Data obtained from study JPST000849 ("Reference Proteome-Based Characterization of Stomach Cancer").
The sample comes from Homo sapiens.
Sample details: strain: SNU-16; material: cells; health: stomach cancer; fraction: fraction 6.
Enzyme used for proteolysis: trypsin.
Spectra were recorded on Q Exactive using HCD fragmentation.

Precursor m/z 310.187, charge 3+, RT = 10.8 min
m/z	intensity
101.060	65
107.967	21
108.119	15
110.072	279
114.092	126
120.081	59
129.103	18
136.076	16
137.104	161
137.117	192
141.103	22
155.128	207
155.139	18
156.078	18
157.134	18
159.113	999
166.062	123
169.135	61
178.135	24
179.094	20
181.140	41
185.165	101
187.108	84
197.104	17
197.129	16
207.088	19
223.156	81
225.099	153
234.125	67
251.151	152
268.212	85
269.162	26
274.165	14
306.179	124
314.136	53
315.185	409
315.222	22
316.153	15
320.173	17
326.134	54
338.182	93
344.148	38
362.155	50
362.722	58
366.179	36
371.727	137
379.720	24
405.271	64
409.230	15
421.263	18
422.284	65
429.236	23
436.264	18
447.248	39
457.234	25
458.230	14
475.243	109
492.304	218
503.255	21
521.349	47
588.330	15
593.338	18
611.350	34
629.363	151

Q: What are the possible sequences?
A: SVIHSHIK[+8.0142]
Match confidence: very strong, 99%
Other candidates: none found

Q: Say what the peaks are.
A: imm(H) (110.072), y_1-H2O (137.117), y_1 (155.128), a_2 (159.113), b_2 (187.108), internal HS-CO (197.104), internal HS-H2O (207.088), internal IH-CO (223.156), internal HS (225.099), internal IH (251.151), y_2 (268.212), y_5-H2O++ (306.179), y_5++ (315.185), internal IHS-H2O (320.173), internal IHS (338.182), y_6-H2O++ (362.722), y_6++ (371.727), y_3 (405.271), y_7++ (421.263), internal IHSH (475.243), y_4 (492.304), y_5-H2O (611.350), y_5 (629.363)

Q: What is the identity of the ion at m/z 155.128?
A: m/z 155.128 is due to y_1, that is, the last residue (K), charge 1+.

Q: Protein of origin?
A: Gamma-interferon-inducible protein 16 (IFI16, Q16666), residues 752 to 759.

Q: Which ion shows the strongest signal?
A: m/z 159.113 = a_2; the first 2 residues (SV), charge 1+, minus CO.

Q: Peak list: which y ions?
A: y1, y2, y3, y4, y5, y6 and y7.